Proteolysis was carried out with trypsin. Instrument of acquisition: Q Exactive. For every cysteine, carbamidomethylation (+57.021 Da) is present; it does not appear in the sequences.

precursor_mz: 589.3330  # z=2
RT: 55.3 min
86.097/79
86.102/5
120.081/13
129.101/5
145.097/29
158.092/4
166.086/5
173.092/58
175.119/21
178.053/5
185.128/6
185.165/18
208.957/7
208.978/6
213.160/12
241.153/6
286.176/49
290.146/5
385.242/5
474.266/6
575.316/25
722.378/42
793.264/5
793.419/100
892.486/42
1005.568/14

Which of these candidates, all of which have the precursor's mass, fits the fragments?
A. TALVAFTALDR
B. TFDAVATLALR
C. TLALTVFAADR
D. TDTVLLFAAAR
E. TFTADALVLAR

Option A. Counting the matched b and y ions gives 11 for A, 1 for B, 4 for C, 1 for D and 1 for E.

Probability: 99%
Ion assignments: 86.10 imm. L/I, 120.08 imm. F, 145.10 a2, 158.09 y1-NH3, 173.09 b2, 175.12 y1, 185.13 internal AL, 185.17 internal LV-CO, 213.16 internal LV, 286.18 b3, 290.15 y2, 385.24 b4, 474.27 y4, 575.32 y5, 722.38 y6, 793.42 y7, 892.49 y8, 1005.57 y9